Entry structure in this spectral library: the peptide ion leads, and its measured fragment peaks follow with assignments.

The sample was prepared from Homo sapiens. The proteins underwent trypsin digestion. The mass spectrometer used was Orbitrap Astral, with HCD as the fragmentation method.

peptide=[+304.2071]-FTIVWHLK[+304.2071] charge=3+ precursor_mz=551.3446
110.07 90 immonium H
159.09 21 immonium W
160.09 28
203.08 13
224.15 17
232.18 16
251.12 21
251.15 17
252.16 13
283.09 15
291.18 13
292.18 22
351.23 44 y3 2+
386.13 12
387.22 12
389.70 37
437.28 16
444.27 47 y4 2+
451.32 47 y1
470.29 14
489.27 19
533.03 100
546.29 13
559.36 14
564.40 50 y2
598.39 16
601.35 29 b7 2+
603.34 23
619.35 22
646.41 12
659.32 26
666.41 25 b3
699.59 83
701.46 18 y3
703.90 15
730.37 15
748.45 33
758.42 46
761.42 16
765.48 60 b4
787.77 55
793.20 87
821.10 76
856.05 89
874.35 17
875.17 37
884.91 47
887.54 17 y4
895.43 17
895.67 62
924.58 14
939.11 42
939.89 91
951.56 27 b5
961.57 12
1017.56 19
1048.97 32
1070.58 28
1094.20 49
1150.59 16
1186.91 82
1187.51 41
1257.07 54
1277.60 31
Probability correct: 99%

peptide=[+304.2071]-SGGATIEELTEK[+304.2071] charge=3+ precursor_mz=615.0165
117.07 8
120.08 26
145.06 13
155.08 5
173.09 14
198.09 31
215.14 9
216.10 20
230.17 12
233.18 11
241.09 7
243.13 8
256.09 14
259.09 13
274.10 12
275.13 9
285.12 5
303.13 5
305.21 10 cleaved tag
330.69 8
350.14 6
357.14 20
372.18 5 internal IEE
375.15 18
377.27 6
387.23 7
388.29 6
396.23 8
400.15 18
418.16 23
451.32 81 y1
460.75 7
487.24 5
504.21 6
507.27 4
508.34 6
552.37 100
577.32 5 b4
580.36 21 y2
610.00 6
619.64 4
634.35 5
645.69 6
647.37 5
660.36 26 b5-H2O
665.45 45
671.64 4
678.31 5
678.37 42 b5
681.41 29 y3
761.43 4
776.69 4
791.46 7 b6
795.49 4
812.53 5
828.42 6
853.18 7
920.50 16 b7
927.54 7
1049.54 8 b8
1050.54 9 b8 isotope
1188.29 5
1259.00 7
1406.76 4
Probability correct: 99%

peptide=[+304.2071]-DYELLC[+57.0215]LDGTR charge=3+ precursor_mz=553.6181
112.09 6 immonium R-NH3
136.08 8 immonium Y
158.09 7 y1-NH3
175.12 16 y1
199.18 6
215.13 6
246.13 9 internal LC[+57.0215]-CO
254.13 8
258.16 5 y2-H2O
274.12 8 internal LC[+57.0215]
316.16 7 y3-NH3
333.19 43 y3
356.68 5
420.24 34 b1
431.19 4 y4-NH3
448.21 22 y4
469.76 4
470.26 4
522.35 4
543.29 5 y5-H2O
550.41 6
555.31 9 a2
561.30 33 y5
574.51 5
583.30 33 b2
684.35 16 a3
685.86 6
704.30 4 y6-NH3
708.73 6
712.35 100 b3
715.93 7
721.33 60 y6
723.33 6
753.35 4
760.41 11
764.92 4
766.07 4
771.67 6
776.71 6
797.43 7 a4
798.83 4
825.43 45 b4
834.41 10 y7
835.42 11
845.07 5
846.17 5
851.40 5
863.48 5
880.72 5
888.63 6
938.51 30 b5
941.46 4
960.44 6
1003.03 7
1003.54 13
1036.18 5
1044.24 5
1086.27 5
1120.69 6
1142.34 8
1176.70 5
1208.53 9
1245.28 5
1248.75 8
Probability correct: 99%

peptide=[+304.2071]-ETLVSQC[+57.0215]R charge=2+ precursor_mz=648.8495
110.07 6
112.09 11 immonium R-NH3
116.07 4
158.09 4 y1-NH3
175.12 35 y1
216.10 7
230.17 12
233.18 10
255.14 4
272.17 49
273.12 5
275.12 6
305.21 6 cleaved tag
318.12 18 y2-NH3
335.15 8 y2
343.21 8
406.26 7 a1
412.23 4
434.26 13 b1
446.18 4 y3-NH3
451.32 5
463.21 6 y3
474.24 4
498.17 5
516.19 5
529.30 3
533.21 6 y4-NH3
535.30 13 b2
550.24 8 y4
587.32 6
620.40 4
639.84 6 precursor-H2O 2+
691.38 5
712.34 5
719.46 4 a4
745.36 4
747.46 15 b4
762.39 13 y6
819.41 4
863.44 24 y7
884.66 4
992.48 8
1007.48 4
1025.52 3
1046.51 9
1064.52 10
1067.52 13
1077.51 4
1091.53 6
1101.51 4
1106.53 4
1117.55 8
1118.53 20
1121.56 5
1122.54 8
1124.54 8
1134.55 6
1135.55 100
1139.57 34
1141.57 58
1164.55 9
1168.56 4
1170.58 4
1172.99 3
Probability correct: 99%